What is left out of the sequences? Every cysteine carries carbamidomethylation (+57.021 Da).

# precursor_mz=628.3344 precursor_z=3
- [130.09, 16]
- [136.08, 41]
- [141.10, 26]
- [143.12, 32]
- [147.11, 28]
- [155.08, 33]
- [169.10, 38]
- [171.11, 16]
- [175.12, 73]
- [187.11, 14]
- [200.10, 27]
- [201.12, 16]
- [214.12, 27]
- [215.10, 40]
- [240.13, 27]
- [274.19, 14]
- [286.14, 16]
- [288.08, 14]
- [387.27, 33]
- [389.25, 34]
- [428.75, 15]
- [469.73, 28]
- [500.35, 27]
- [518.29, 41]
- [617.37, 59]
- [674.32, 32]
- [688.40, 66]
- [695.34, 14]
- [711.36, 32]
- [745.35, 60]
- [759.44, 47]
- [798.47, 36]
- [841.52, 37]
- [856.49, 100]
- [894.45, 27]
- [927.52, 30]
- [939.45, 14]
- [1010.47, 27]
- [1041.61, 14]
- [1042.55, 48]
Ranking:
#1 QALDDGLKDAPAAVETIR	0.99
PTMs: none; Elemental formula: C80H135N23O29; Bond coverage: 10 of 17; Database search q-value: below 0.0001; From protein: Uncharacterized protein (PANT1444_LOCUS13363, A0A7S0HQT4); Species: Phaeocystis antarctica; Measured neutral mass: 1881.981 Da
Fragment annotation: y1 at 175.12, y3 at 389.25, y4 at 518.29, y5 at 617.37, y6 at 688.40, y7 at 759.44, y8 at 856.49, y8 2+ at 428.75, y9 at 927.52, y10 at 1042.55, b2 at 200.10, b7-H2O at 695.34, b9-NH3 at 939.45, b9-H2O 2+ at 469.73, b10-NH3 at 1010.47, AP-CO internal at 141.10, GL-CO internal at 143.12, AP internal at 169.10, GL internal at 171.11, APA internal at 240.13, DDG internal at 288.08
Probable second peptide in the scan: VDAENNLLLVR [z=2] - b2 at 215.10, y2 at 274.19, b3 at 286.14, y3 at 387.27, y4 at 500.35, y7 at 841.52, y9 at 1041.61

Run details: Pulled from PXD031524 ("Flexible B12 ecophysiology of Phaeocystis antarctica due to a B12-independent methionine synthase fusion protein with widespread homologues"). The biological source of the sample is Phaeocystis antarctica. The digest was prepared with trypsin. Data were collected on Q Exactive.